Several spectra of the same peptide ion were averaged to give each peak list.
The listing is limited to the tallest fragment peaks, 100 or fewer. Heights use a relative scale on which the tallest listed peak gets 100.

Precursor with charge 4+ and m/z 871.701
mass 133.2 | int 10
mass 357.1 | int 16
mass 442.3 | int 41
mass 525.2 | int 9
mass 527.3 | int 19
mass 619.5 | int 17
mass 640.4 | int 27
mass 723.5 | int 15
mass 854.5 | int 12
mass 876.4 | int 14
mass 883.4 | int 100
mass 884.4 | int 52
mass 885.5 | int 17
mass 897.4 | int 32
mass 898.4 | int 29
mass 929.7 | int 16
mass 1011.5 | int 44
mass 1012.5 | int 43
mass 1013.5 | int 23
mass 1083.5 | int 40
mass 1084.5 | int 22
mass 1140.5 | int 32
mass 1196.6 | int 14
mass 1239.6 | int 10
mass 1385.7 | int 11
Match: HLYLLTMKPVIYVANVTESDLAEPDSNSHVK [low, 60%]
Matched peaks: 883.4: y8; 884.4: y8 iso1; 1012.5: y9; 442.3: y8^2; 1083.5: y10; 640.4: b5; 1013.5: y9 iso1; 1084.5: y10 iso1; 527.3: b4; 619.5: b16^3; 723.5: b6-H2O; 1196.6: y11; 854.5: b7-H2O

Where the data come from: The sample was taken from Zea mays. Ion dissociation was performed by HCD. The fragment scans are low resolution (about ±0.5 m/z).